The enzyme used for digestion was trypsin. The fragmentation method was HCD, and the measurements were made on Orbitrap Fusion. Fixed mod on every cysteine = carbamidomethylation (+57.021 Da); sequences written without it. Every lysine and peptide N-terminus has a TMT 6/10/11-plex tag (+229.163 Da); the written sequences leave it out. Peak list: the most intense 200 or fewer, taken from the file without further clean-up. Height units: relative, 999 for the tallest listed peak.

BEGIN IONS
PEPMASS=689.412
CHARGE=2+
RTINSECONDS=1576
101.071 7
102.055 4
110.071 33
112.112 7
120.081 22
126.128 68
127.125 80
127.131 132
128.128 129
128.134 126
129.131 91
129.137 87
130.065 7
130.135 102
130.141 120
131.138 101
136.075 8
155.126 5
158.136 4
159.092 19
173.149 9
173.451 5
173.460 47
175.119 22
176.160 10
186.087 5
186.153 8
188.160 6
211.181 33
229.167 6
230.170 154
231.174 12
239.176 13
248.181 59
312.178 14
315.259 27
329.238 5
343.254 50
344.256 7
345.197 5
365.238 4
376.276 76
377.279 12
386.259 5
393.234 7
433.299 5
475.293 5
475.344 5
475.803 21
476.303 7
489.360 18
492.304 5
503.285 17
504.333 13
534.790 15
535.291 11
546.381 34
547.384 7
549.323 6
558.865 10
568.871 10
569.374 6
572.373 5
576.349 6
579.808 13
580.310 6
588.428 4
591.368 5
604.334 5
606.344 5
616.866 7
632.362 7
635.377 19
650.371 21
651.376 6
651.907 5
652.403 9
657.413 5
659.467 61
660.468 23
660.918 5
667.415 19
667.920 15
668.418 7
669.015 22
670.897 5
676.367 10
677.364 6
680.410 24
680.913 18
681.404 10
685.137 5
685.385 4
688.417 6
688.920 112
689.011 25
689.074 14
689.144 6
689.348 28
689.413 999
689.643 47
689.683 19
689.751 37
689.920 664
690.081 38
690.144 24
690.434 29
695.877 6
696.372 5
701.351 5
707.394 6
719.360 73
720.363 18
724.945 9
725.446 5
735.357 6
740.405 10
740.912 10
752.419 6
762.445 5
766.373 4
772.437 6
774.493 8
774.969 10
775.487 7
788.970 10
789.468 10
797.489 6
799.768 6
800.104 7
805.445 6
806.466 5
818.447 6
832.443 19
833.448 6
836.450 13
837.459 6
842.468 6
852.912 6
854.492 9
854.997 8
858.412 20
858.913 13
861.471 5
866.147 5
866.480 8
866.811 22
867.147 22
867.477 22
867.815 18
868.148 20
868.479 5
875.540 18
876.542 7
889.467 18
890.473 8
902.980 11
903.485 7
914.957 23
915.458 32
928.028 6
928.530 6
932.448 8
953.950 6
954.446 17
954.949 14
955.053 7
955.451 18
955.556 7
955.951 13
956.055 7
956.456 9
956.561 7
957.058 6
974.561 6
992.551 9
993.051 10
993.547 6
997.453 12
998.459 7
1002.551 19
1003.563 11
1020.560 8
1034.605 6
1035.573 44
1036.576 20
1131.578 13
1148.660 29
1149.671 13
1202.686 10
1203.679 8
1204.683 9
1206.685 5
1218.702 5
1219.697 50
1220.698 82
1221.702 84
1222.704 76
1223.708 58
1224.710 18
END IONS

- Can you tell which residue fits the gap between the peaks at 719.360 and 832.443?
  Peak-to-peak difference 113.083; matches leucine or isoleucine (L/I), residue mass 113.084.

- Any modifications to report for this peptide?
  No, there is none to report.

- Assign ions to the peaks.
  y1 376.28 | y2 489.36 | y3 546.38 | y4 659.47 | y5 774.49 | y6 875.54 | y7 1035.57 | b1 343.25 | b2 503.29 | b3 604.33 | b4 719.36 | b5 832.44 | b6 889.47 | b7 1002.55 | b4-18 701.35 | a1 315.26 | a2 475.29 | a6 861.47 | a7 974.56 | prec-18^2 680.41 | prec^2 689.41 | intact tag 230.17 | tag reporter 126.13 | tag reporter 127.13 | tag reporter 127.13 | tag reporter 128.13 | tag reporter 128.13 | tag reporter 129.13 | tag reporter 129.14 | tag reporter 130.14 | tag reporter 130.14 | tag reporter 131.14 | intact tag iso1 231.17 | b1 iso1 344.26 | y1 iso1 377.28 | y3 iso1 547.38 | y4 iso1 660.47 | prec-18^2 iso1 680.91 | b4 iso1 720.36 | b5 iso1 833.45 | y6 iso1 876.54 | b6 iso1 890.47 | b7 iso1 1003.56 | y7 iso1 1036.58

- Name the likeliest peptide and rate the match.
  1. LCTDLGLK (near certain)

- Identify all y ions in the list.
  y1, y2, y3, y4, y5, y6 and y7.

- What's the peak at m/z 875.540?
  The peak at m/z 875.540 comes from y6, that is, the last 6 residues (TDLGLK), charge 1+.